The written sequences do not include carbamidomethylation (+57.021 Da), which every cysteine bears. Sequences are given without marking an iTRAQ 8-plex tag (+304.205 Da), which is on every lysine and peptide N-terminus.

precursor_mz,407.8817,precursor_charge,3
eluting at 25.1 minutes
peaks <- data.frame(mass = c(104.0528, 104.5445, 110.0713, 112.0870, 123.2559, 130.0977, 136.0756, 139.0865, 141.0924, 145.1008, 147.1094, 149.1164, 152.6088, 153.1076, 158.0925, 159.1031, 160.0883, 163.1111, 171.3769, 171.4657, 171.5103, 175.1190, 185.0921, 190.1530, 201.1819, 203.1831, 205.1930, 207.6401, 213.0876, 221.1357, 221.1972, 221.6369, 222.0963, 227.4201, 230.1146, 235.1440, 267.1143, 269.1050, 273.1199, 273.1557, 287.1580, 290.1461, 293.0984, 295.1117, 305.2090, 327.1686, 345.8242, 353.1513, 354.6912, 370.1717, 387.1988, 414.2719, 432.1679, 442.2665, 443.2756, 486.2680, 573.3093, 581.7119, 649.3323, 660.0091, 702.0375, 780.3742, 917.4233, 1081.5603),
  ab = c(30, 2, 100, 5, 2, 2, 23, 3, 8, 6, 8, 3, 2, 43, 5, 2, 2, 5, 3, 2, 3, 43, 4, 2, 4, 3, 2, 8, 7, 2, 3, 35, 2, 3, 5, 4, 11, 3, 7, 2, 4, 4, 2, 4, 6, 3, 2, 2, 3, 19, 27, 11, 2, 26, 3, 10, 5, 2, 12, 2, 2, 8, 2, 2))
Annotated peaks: 175.1190 (y1 +R); 290.1461 (y2 +D); 387.1988 (y3 +P); 486.2680 (y4 +V); 649.3323 (y5 +Y); 780.3742 (y6 +M); 442.2665 (b1 +H); 221.6369 (b1^2); 573.3093 (b2 +M); 287.1580 (b2^2); 158.0925 (y1-17); 273.1199 (y2-17); 370.1717 (y3-17); 414.2719 (a1); 185.0921 (PD-28 internal); 213.0876 (PD internal); 267.1143 (MY-28 internal); 295.1117 (MY internal); 104.0528 (imm M); 110.0713 (imm H); 112.0870 (imm R-17); 136.0756 (imm Y)
Rank 1: HMYVPDR, very high
Modified residues: only the fixed ones | Elemental formula: C47[13C]7H84N15[15N]O14S | Calculated mass: 1220.6279 Da | Precursor error: -3.8 ppm | Matched intensity: 70% | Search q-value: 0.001 | Observed mass: 1220.623 Da

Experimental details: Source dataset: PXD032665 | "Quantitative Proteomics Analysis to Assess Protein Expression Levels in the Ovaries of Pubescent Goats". The sample was prepared from Capra hircus. The proteins had been digested by trypsin. Data were collected on Q Exactive HF.